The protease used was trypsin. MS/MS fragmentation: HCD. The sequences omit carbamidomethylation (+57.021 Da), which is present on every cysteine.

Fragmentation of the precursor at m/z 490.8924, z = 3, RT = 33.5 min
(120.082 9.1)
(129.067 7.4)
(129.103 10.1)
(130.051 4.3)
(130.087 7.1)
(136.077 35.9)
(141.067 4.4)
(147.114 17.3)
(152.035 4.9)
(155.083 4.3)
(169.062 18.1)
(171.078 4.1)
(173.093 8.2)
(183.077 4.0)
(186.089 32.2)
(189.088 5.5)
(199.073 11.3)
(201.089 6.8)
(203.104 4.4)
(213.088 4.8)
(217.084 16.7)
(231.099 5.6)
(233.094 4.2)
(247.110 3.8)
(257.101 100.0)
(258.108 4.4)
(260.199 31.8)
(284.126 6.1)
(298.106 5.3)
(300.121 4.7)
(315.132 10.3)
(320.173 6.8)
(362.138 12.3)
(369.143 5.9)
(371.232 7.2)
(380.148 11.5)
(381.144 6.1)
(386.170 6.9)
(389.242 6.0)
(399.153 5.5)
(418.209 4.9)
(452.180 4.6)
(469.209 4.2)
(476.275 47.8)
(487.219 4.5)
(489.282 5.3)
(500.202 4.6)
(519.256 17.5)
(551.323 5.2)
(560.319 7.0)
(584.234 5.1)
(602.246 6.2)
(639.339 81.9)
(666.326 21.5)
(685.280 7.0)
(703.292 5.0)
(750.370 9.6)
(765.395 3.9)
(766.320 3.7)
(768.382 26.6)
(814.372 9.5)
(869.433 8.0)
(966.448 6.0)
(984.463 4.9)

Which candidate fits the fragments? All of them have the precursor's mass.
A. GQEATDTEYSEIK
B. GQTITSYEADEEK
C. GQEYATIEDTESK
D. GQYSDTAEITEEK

GQEATDTEYSEIK, labeled A. The b and y ion matches total 15 for A, 3 for B, 3 for C and 3 for D.

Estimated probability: 0.99
Annotation: y5 639.34; y4 476.28; imm Y 136.08; b2 186.09; y2 260.20; y6 768.38; b2-17 169.06; y1 147.11; int TD 217.08; int EYS-18 362.14; int EYS 380.15; int TD-18 199.07; b3 315.13; y1-18 129.10; y6-18 750.37; int AT 173.09; y7 869.43; y3-18 371.23; y1-17 130.09; b7-18 685.28; b4 386.17; int EA 201.09; y5^2+ 320.17; b6 602.25; y3 389.24; y8-18 966.45; b4-17 369.14; int TE 231.10; int TD-28 189.09; b3-17 298.11; b6-18 584.23; b7 703.29; y8 984.46; int TE-18 213.09; b5 487.22; int TE-28 203.10; int QE 258.11; int AT-18 155.08; b5-18 469.21; int EA-18 183.08